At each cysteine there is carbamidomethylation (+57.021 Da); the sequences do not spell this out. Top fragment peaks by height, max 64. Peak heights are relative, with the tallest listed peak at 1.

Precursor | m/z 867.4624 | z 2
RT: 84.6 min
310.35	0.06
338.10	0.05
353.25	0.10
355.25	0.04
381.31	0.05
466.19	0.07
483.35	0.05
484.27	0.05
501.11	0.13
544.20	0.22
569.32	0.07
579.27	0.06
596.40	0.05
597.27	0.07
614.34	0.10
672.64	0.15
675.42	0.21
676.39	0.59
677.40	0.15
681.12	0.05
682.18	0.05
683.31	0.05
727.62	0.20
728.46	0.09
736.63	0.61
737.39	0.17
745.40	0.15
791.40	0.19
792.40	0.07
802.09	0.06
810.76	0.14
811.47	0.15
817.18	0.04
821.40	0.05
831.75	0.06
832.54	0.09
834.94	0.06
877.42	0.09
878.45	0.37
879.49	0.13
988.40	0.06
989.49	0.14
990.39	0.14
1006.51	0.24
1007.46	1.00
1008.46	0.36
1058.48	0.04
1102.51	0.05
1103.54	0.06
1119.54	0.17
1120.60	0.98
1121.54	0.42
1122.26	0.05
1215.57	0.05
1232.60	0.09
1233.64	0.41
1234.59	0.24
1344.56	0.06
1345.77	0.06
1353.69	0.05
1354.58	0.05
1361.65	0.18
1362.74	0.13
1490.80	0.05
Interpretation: LMQQLLESDK[Label:2H(4)]YAER[Label:13C(6)]
ID confidence: very strong
Calculated mass: 1732.9063 Da
Precursor mass error: +2.3 ppm
Bond coverage: 12 of 13
Protein's organism: Homo sapiens
Residues the ladder does not order: E13-R14
Fragment assignments:
310.35	0.06 "y2+"
338.10	0.05 "unassigned"
353.25	0.10 "unassigned"
355.25	0.04 "b3-H2O+"
381.31	0.05 "y3+"
466.19	0.07 "unassigned"
483.35	0.05 "b4-H2O+"
484.27	0.05 "unassigned"
501.11	0.13 "b4+"
544.20	0.22 "y4+"
569.32	0.07 "unassigned"
579.27	0.06 "unassigned"
596.40	0.05 "b5-H2O+"
597.27	0.07 "b5-NH3+"
614.34	0.10 "b5+"
672.64	0.15 "unassigned"
675.42	0.21 "unassigned"
676.39	0.59 "y5+"
677.40	0.15 "y5+ isotope"
681.12	0.05 "unassigned"
682.18	0.05 "unassigned"
683.31	0.05 "unassigned"
727.62	0.20 "unassigned"
728.46	0.09 "unassigned"
736.63	0.61 "unassigned"
737.39	0.17 "unassigned"
745.40	0.15 "y12++"
791.40	0.19 "y6+"
792.40	0.07 "y6+ isotope"
802.09	0.06 "unassigned"
810.76	0.14 "y13++"
811.47	0.15 "unassigned"
817.18	0.04 "unassigned"
821.40	0.05 "unassigned"
831.75	0.06 "unassigned"
832.54	0.09 "unassigned"
834.94	0.06 "unassigned"
877.42	0.09 "unassigned"
878.45	0.37 "y7+"
879.49	0.13 "y7+ isotope"
988.40	0.06 "unassigned"
989.49	0.14 "y8-H2O+"
990.39	0.14 "unassigned"
1006.51	0.24 "unassigned"
1007.46	1.00 "y8+"
1008.46	0.36 "y8+ isotope"
1058.48	0.04 "b9+"
1102.51	0.05 "y9-H2O+"
1103.54	0.06 "y9-NH3+"
1119.54	0.17 "unassigned"
1120.60	0.98 "y9+"
1121.54	0.42 "y9+ isotope"
1122.26	0.05 "unassigned"
1215.57	0.05 "y10-H2O+"
1232.60	0.09 "unassigned"
1233.64	0.41 "y10+"
1234.59	0.24 "y10+ isotope"
1344.56	0.06 "unassigned"
1345.77	0.06 "unassigned"
1353.69	0.05 "b11+"
1354.58	0.05 "b11+ isotope"
1361.65	0.18 "y11+"
1362.74	0.13 "y11+ isotope"
1490.80	0.05 "unassigned"

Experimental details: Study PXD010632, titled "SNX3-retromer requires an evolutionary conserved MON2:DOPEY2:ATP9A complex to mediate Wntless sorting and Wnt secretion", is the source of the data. Material from Homo sapiens was analysed. Recorded for this sample: strain: RPE-1; material: cell lysate; extract: GFP nanotrap immunoprecipitation; silac channels: GFP (light), GFP-SNX3 (medium), GFP-SNX12 (heavy). Cleaved with trypsin. Fragmentation by CID; spectra measured on LTQ Orbitrap Velos. MS2 resolution: low (0.5 m/z tolerance).